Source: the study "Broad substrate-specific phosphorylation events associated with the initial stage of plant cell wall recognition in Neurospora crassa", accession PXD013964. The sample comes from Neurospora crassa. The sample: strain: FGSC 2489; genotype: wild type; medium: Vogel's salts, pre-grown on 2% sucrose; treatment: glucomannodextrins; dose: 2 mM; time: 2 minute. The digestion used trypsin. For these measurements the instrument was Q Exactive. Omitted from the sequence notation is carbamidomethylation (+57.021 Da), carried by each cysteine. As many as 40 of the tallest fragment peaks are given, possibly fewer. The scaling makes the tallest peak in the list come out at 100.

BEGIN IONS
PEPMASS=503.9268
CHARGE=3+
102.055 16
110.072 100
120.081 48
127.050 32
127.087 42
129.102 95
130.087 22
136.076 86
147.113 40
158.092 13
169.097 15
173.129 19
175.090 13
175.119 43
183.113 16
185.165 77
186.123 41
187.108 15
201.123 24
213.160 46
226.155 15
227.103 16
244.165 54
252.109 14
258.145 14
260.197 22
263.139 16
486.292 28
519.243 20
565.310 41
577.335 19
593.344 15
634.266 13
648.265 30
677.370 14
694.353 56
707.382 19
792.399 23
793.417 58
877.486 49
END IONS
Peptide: KGMSEDVSVYGLPK
Confidence in the match: 0.90
Runners-up: none close
Mods: none; Monoisotopic mass: 1508.7545 Da; Precursor mass error: +2.7 ppm; Intensity explained: 32%; Backbone bonds with an ion: 5 of 13; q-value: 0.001; From protein: N-acetyltransferase domain-containing protein (NCU04996, Q7RW52); Protein positions: 258-271; Protein's organism: Neurospora crassa
Fragment assignments: imm E (102.055), y1-H2O (129.102), y1-NH3 (130.087), imm Y (136.076), y1 (147.113), b2-NH3 (169.097), b2 (186.123), y2-H2O (226.155), y2 (244.165), y5 (577.335), b6 (648.265)